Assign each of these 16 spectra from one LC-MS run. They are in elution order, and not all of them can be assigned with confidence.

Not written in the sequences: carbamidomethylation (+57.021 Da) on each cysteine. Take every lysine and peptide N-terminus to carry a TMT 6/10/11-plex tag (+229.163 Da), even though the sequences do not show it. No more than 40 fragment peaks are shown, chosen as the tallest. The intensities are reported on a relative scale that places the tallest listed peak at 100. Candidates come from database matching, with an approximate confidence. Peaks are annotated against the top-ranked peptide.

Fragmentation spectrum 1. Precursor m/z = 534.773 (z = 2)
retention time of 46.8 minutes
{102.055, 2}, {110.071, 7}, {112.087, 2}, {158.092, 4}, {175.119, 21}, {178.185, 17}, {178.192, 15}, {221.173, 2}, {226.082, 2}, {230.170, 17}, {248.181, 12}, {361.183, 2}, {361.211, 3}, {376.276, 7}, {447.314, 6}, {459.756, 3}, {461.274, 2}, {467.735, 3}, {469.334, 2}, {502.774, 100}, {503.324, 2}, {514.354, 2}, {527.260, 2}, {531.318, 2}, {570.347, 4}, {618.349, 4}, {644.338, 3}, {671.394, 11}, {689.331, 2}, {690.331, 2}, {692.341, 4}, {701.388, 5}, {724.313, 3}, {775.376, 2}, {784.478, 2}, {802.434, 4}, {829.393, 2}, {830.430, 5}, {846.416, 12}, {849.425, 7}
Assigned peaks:
mz,ion
175.119,y1
361.211,b1
531.318,b3
618.349,b4
158.092,y1-NH3
644.338,y6-CH4SO
690.331,y6-H2O
701.388,b5-CH4SO
830.430,b6-CH4SO
503.324,a3
502.774,parent-CH4SO^2
102.055,imm(E)
112.087,imm(R-NH3)
230.170,intact tag
Proposed sequence: MGLSM[Oxidation]ER [0.90]
Chemical formula: C40[13C]4H78N11[15N]O14S2
Calculated mass: 1067.5306 Da
Explained intensity: 56%
Backbone bonds with an ion: 4 of 6
Neutral mass: 1067.531 Da
Order not shown by the fragments: G2-L3, M5-E6

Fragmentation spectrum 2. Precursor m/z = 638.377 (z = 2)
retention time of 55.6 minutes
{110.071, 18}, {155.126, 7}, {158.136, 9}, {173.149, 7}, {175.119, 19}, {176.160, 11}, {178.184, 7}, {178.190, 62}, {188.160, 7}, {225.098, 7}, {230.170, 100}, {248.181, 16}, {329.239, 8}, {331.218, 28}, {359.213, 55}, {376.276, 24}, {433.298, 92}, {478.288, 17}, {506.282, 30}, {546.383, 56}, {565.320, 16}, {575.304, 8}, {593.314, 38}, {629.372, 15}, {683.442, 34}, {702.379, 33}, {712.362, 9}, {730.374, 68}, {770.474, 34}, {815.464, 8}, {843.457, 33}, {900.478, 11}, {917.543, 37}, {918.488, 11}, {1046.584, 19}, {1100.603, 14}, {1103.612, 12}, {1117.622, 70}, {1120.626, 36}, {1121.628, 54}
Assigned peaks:
mz,ion
376.276,y1
433.298,y2
546.383,y3
683.442,y4
770.474,y5
917.543,y6
359.213,b1
506.282,b2
593.314,b3
730.374,b4
843.457,b5
900.478,b6
575.304,b3-H2O
712.362,b4-H2O
331.218,a1
478.288,a2
565.320,a3
702.379,a4
815.464,a5
629.372,parent-H2O^2
225.098,int SH
110.071,imm(H)
230.170,intact tag
Proposed sequence: EFSHLGK [0.99]
Chemical formula: C53[13C]8H96N12[15N]2O15
Calculated mass: 1274.7389 Da
Explained intensity: 68%
Backbone bonds with an ion: 6 of 6
Neutral mass: 1274.739 Da
Order not shown by the fragments: none

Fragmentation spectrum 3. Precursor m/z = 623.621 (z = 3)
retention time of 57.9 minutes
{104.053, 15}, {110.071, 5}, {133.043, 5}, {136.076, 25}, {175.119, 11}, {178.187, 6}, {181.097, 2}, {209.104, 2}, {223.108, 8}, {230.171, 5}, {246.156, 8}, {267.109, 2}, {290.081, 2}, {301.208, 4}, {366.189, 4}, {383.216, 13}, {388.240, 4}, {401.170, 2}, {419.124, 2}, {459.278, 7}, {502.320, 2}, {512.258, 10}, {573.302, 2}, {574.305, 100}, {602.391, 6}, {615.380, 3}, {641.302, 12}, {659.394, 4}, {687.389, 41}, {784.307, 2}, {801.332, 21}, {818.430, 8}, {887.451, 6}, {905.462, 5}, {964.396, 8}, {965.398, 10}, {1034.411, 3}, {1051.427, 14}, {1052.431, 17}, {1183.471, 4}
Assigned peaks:
mz,ion
175.119,y1
246.156,y2
383.216,y3
512.258,y4
641.302,y5
801.332,y6
401.170,y6^2
964.396,y7
1051.427,y8
301.208,b1
388.240,b2
459.278,b3
574.305,b4
687.389,b5
818.430,b6
905.462,b7
366.189,y3-NH3
784.307,y6-NH3
1034.411,y8-NH3
887.451,b7-H2O
659.394,a5
209.104,int HA
267.109,int EH
290.081,int CE
419.124,int CEE
104.053,imm(M)
110.071,imm(H)
133.043,imm(C(cam))
136.076,imm(Y)
230.171,intact tag
965.398,y7 13C
1052.431,y8 13C
Proposed sequence: ASADLMSYCEEHAR [0.99]
Chemical formula: C74[13C]4H122N21[15N]O27S2
Calculated mass: 1867.8396 Da
Explained intensity: 92%
Backbone bonds with an ion: 13 of 13
Neutral mass: 1867.841 Da
Order not shown by the fragments: none

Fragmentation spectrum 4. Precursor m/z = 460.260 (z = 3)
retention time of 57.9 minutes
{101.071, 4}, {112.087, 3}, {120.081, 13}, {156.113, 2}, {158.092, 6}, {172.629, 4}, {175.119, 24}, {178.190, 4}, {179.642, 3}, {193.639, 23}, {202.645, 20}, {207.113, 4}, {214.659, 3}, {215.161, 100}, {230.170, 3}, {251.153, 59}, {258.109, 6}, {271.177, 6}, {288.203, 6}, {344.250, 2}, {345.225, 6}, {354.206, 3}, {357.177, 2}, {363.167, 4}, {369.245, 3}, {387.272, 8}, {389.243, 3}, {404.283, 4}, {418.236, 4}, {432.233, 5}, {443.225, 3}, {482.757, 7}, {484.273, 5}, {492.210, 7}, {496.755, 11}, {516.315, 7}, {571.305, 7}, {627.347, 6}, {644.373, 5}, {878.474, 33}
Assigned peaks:
mz,ion
175.119,y1
288.203,y2
387.272,y3
516.315,y4
644.373,y5
878.474,y7
193.639,b1^2
251.153,b2^2
432.233,b5^2
496.755,b6^2
158.092,y1-NH3
271.177,y2-NH3
627.347,y5-NH3
484.273,b2-NH3
571.305,b3-NH3
258.109,int QE
357.177,int QEV
363.167,int SFQ
492.210,int SFQE
101.071,imm(Q)
112.087,imm(R-NH3)
120.081,imm(F)
230.170,intact tag
Proposed sequence: RDSFQEVLR [0.99]
Chemical formula: C57[13C]4H100N17[15N]O18
Calculated mass: 1377.7568 Da
Explained intensity: 59%
Backbone bonds with an ion: 7 of 8
Neutral mass: 1377.758 Da
Order not shown by the fragments: S3-F4

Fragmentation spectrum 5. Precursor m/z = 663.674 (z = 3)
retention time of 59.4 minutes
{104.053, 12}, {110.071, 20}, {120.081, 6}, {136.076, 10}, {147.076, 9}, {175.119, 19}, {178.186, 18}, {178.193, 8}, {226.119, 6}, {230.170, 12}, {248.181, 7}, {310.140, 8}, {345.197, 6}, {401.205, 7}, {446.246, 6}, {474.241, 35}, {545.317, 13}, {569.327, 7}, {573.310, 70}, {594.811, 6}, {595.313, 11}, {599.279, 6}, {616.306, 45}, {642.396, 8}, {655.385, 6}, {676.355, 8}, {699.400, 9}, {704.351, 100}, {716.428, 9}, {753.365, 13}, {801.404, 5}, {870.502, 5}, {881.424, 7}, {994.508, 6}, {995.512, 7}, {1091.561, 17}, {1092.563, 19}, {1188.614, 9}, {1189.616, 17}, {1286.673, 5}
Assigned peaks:
mz,ion
175.119,y1
616.306,y5
753.365,y6
881.424,y7
994.508,y8
1091.561,y9
1188.614,y10
594.811,y10^2
345.197,b1
474.241,b2
573.310,b3
704.351,b4
801.404,b5
995.512,b7
599.279,y5-NH3
446.246,a2
545.317,a3
676.355,a4
226.119,int PQ
104.053,imm(M)
110.071,imm(H)
230.170,intact tag
1092.563,y9 13C
Proposed sequence: DEVMPPPLQHPQTDR [0.99]
Chemical formula: C83[13C]4H138N23[15N]O27S
Calculated mass: 1987.9989 Da
Explained intensity: 75%
Backbone bonds with an ion: 11 of 14
Neutral mass: 1988.000 Da
Order not shown by the fragments: P11-D14

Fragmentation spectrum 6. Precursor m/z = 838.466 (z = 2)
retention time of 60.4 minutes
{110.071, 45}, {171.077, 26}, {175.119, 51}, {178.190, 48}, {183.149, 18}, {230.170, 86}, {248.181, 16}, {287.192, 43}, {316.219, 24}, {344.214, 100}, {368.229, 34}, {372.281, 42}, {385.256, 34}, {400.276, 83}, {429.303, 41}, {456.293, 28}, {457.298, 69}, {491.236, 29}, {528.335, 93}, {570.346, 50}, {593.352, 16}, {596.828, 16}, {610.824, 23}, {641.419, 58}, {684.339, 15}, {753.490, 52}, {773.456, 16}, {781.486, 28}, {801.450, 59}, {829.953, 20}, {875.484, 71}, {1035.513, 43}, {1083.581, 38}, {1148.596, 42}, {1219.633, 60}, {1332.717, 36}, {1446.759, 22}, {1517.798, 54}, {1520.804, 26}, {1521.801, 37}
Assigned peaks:
mz,ion
175.119,y1
385.256,y3
456.293,y4
593.352,y5
875.484,y8
1035.513,y9
1148.596,y10
1219.633,y11
1332.717,y12
344.214,b1
457.298,b2
528.335,b3
641.419,b4
801.450,b5
1083.581,b8
610.824,b9^2
368.229,y3-NH3
316.219,a1
429.303,a2
773.456,a5
829.953,parent-NH3^2
491.236,int PANHA
110.071,imm(H)
230.170,intact tag
Proposed sequence: NLALCPANHAPLR [0.99]
Chemical formula: C70[13C]4H123N22[15N]O19S
Calculated mass: 1674.9191 Da
Explained intensity: 66%
Backbone bonds with an ion: 9 of 12
Neutral mass: 1674.917 Da
Order not shown by the fragments: P6-N8, P11-L12

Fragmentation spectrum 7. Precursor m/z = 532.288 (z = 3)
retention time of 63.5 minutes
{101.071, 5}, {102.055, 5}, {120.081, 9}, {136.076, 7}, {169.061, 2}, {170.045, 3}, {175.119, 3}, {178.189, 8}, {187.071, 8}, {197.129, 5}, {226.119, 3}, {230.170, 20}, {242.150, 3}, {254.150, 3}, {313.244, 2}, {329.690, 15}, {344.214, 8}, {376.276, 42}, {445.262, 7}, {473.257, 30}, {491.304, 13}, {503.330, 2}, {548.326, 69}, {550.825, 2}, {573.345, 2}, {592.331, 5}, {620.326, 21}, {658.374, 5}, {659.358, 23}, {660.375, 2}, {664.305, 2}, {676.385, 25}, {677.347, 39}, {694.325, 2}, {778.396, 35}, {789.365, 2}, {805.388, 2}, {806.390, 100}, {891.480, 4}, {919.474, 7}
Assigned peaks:
mz,ion
376.276,y1
491.304,y2
548.326,y3
676.385,y4
344.214,b1
473.257,b2
620.326,b3
677.347,b4
806.390,b5
919.474,b6
658.374,y4-H2O
659.358,y4-NH3
329.690,y4-H2O^2
789.365,b5-NH3
445.262,a2
592.331,a3
778.396,a5
891.480,a6
169.061,int GE-H2O
187.071,int GE
242.150,int IQ
101.071,imm(Q)
102.055,imm(E)
120.081,imm(F)
230.170,intact tag
Proposed sequence: NEFGEIQGDK [0.99]
Chemical formula: C64[13C]8H113N15[15N]2O23
Calculated mass: 1593.8404 Da
Explained intensity: 91%
Backbone bonds with an ion: 9 of 9
Neutral mass: 1593.842 Da
Order not shown by the fragments: none

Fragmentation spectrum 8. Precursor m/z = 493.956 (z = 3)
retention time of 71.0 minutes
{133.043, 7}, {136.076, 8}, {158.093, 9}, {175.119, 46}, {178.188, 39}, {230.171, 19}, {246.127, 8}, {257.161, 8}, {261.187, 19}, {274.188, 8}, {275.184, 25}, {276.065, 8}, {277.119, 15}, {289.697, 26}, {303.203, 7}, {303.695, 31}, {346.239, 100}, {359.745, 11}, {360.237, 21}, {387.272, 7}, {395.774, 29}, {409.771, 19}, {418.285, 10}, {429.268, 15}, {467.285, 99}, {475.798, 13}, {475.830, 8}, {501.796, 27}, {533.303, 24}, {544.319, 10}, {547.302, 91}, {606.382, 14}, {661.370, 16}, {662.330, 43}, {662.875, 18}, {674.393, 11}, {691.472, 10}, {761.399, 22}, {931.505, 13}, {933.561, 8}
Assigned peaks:
mz,ion
175.119,y1
387.272,y3
547.302,y4
933.561,b4
467.285,b4^2
158.093,y1-NH3
133.043,imm(C(cam))
230.171,intact tag
Proposed sequence: MKQSCVLR [0.65] / something else [0.35]
Neutral mass: 1478.846 Da

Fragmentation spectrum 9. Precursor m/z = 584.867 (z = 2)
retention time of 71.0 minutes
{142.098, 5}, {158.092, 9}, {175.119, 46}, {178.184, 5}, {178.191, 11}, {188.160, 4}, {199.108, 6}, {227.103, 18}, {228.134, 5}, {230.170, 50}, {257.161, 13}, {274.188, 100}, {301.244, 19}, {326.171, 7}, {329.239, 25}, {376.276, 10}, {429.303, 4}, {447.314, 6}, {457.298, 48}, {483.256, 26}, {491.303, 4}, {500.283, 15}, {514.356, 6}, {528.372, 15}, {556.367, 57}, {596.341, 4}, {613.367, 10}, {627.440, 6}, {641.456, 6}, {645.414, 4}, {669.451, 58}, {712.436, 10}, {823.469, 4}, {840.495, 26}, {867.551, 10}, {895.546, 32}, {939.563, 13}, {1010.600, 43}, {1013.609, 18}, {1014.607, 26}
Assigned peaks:
mz,ion
175.119,y1
274.188,y2
500.283,y4
613.367,y5
712.436,y6
840.495,y7
329.239,b1
457.298,b2
556.367,b3
669.451,b4
895.546,b6
158.092,y1-NH3
257.161,y2-NH3
483.256,y4-NH3
596.341,y5-NH3
823.469,y7-NH3
301.244,a1
429.303,a2
528.372,a3
641.456,a4
867.551,a6
199.108,int PE-CO
227.103,int PE
228.134,int QV
326.171,int PEV
230.170,intact tag
Proposed sequence: VQVLPEVR [0.99]
Chemical formula: C50[13C]4H94N13[15N]O14
Calculated mass: 1167.7178 Da
Explained intensity: 79%
Backbone bonds with an ion: 6 of 7
Neutral mass: 1167.719 Da
Order not shown by the fragments: P5-E6

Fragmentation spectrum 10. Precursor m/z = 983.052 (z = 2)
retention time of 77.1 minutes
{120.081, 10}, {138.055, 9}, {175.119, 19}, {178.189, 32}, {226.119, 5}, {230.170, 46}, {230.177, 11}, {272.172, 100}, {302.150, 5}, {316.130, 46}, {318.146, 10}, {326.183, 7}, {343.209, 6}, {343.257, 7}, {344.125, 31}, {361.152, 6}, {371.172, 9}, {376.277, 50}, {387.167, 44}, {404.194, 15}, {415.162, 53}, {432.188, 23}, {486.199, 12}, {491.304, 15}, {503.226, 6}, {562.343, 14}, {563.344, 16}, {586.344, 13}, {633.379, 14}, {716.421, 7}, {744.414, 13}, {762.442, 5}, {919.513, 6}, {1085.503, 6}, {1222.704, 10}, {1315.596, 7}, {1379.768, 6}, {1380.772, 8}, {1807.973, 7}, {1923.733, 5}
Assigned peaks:
mz,ion
175.119,y1
343.209,y3
1379.768,y14
343.257,b1
586.344,b3
744.414,b5
326.183,y3-NH3
716.421,a5
230.170,intact tag
1380.772,y14 13C
Proposed sequence: LQDGTPQAALSPLTPAR [0.90]
Chemical formula: C83[13C]4H146N23[15N]O27
Calculated mass: 1964.0894 Da
Explained intensity: 19%
Backbone bonds with an ion: 5 of 16
Neutral mass: 1964.089 Da
Order not shown by the fragments: Q2-D3, G4-T5, P6-T14, P15-A16

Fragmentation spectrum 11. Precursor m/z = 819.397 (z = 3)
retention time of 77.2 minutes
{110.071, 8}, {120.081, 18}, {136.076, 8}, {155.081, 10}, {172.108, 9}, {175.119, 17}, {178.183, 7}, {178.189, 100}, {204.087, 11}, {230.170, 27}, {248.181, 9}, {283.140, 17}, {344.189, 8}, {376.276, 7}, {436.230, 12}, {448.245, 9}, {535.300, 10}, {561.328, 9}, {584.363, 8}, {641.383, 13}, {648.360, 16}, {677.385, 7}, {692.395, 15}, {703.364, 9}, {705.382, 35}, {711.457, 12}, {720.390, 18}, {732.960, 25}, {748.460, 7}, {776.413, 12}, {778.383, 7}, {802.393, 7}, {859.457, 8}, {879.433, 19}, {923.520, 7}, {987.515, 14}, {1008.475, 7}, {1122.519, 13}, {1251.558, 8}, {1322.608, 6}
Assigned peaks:
mz,ion
175.119,y1
436.230,y3
535.300,y4
778.383,y6
879.433,y7
1008.475,y8
1122.519,y9
1251.558,y10
1322.608,y11
448.245,b2
561.328,b3
648.360,b4
705.382,b5
859.457,b7
987.515,b8
584.363,b4-CH4SO
641.383,b5-CH4SO
923.520,b8-CH4SO
677.385,a5
283.140,int PGQ
120.081,imm(F)
230.170,intact tag
Proposed sequence: AM[Oxidation]LSGPGQFAENETNEVNFR [0.99]
Chemical formula: C102[13C]4H163N28[15N]O36S
Calculated mass: 2455.1641 Da
Explained intensity: 51%
Backbone bonds with an ion: 15 of 19
Neutral mass: 2455.169 Da
Order not shown by the fragments: A1-M2, P6-G7, N15-E16, N18-F19

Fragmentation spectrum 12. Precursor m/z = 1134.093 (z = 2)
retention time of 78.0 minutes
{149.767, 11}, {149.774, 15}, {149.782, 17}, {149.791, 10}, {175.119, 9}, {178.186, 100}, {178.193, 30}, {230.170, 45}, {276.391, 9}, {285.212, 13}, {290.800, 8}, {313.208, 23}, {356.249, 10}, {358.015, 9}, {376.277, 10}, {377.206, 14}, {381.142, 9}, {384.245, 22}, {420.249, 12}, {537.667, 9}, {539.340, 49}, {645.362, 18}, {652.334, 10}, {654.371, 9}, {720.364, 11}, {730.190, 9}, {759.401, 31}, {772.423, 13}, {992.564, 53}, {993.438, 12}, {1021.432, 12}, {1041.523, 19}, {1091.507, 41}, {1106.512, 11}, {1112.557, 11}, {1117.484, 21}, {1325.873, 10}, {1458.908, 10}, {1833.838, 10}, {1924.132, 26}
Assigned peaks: nothing assigned
Proposed sequence: none found
Neutral mass: 2266.171 Da

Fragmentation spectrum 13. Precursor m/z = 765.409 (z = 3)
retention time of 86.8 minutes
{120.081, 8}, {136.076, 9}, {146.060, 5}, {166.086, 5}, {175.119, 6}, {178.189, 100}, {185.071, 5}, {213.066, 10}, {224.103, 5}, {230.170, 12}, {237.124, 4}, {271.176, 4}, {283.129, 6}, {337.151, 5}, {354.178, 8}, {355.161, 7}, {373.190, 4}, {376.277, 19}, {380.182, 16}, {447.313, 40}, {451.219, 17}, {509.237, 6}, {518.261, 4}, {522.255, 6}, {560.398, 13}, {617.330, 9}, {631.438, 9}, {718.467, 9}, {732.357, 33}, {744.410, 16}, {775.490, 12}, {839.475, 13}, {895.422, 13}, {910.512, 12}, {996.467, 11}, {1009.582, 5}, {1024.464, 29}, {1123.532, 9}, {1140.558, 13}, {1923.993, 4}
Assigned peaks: nothing assigned
Proposed sequence: unassigned
Neutral mass: 2293.205 Da

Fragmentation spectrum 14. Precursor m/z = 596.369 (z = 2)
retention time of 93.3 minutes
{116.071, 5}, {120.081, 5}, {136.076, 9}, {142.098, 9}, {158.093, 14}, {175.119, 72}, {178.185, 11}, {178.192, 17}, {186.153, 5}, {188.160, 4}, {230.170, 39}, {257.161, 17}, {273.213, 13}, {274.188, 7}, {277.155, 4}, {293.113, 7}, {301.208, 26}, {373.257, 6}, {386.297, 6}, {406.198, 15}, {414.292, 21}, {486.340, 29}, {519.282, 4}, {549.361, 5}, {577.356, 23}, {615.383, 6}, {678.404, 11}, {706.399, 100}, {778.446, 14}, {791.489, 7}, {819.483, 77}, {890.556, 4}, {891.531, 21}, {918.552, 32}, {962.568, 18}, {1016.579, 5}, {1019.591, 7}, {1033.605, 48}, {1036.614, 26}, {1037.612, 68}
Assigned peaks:
mz,ion
175.119,y1
274.188,y2
373.257,y3
486.340,y4
706.399,b4
819.483,b5
918.552,b6
158.093,y1-NH3
257.161,y2-NH3
678.404,a4
791.489,a5
890.556,a6
136.076,imm(Y)
230.170,intact tag
Proposed sequence: YAELIVVR [0.55] / YALEIVVR [0.20] / AYELIVVR [0.15]
Two adjacent residues could be the other way round.
Neutral mass: 1190.723 Da

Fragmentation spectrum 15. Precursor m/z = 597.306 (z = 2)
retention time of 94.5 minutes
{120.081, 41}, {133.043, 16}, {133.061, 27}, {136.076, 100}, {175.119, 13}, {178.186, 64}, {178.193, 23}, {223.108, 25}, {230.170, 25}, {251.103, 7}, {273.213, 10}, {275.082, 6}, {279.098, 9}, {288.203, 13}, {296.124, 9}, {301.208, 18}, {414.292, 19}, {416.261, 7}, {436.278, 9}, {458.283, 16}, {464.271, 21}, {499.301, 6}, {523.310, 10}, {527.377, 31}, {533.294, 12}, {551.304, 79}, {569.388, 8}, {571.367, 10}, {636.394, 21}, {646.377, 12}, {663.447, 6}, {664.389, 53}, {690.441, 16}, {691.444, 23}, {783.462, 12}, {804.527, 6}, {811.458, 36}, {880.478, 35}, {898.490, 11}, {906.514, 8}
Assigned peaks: nothing assigned
Proposed sequence: unidentified
Neutral mass: 1192.597 Da

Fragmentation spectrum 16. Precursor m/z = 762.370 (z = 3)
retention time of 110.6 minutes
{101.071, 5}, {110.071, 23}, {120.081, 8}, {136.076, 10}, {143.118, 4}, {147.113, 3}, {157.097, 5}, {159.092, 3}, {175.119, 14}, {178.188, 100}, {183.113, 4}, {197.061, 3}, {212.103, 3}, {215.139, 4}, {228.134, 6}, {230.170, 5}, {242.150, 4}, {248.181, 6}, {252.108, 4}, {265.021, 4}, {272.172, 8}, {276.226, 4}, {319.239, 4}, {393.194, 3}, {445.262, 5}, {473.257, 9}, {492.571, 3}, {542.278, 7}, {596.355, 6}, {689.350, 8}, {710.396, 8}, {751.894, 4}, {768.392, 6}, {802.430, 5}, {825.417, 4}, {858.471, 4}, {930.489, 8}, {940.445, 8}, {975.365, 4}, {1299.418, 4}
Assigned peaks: nothing assigned
Proposed sequence: no confident match
Neutral mass: 2284.088 Da

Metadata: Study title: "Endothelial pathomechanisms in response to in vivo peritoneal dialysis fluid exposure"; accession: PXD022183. Species: Homo sapiens. The study examines how exposure to conventional glucose-based peritoneal dialysis fluid changes the proteome of peritoneal vascular endothelium. Omental arterioles were micro-dissected from biopsies of children on peritoneal dialysis and of age-matched controls with normal renal function, then compared by TMT multiplexed proteomics; a parallel in vitro endothelial cell model tested dialysis fluid with and without alanyl-glutamine. The digestion used trypsin. Instrument used: Q Exactive. Fragmentation used: HCD.